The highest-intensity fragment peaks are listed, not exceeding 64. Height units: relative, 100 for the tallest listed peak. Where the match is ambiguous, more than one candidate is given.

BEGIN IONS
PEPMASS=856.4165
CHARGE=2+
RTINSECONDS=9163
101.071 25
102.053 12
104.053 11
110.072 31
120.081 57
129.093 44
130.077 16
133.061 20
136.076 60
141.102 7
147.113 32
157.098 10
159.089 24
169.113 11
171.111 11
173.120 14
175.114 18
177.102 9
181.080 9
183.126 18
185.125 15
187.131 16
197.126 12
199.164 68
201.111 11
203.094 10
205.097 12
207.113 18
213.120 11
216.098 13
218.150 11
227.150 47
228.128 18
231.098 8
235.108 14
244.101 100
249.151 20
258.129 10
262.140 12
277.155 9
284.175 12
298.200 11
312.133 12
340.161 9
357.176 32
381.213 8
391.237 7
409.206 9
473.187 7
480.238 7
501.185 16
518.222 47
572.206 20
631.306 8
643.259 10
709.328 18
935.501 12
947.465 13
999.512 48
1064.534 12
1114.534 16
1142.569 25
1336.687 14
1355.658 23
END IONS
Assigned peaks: y1 (147.113), y2 (262.140), y3 (409.206), y5 (709.328), y7 (935.501), y8 (1064.534), y10 (1355.658), b3 (357.176), a2 (216.098), Q immonium (101.071), H immonium (110.072), F immonium (120.081), Y immonium (136.076)
Proposed peptide: DQLYQEIIHYFDK
Assignment confidence: 0.99
Monoisotopic mass: 1710.8253 Da
Backbone bonds with an ion: 7 of 12
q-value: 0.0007
Organism: Gallus gallus

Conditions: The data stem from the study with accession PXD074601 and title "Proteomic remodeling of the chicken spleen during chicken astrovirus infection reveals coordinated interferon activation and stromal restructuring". Material from Gallus gallus was analysed. The sample: strain: specific-pathogen-free White Leghorn; material: spleen; time: 4 days post-infection. The protein sample was treated with trypsin for digestion. Mass spectrometer used: Q Exactive.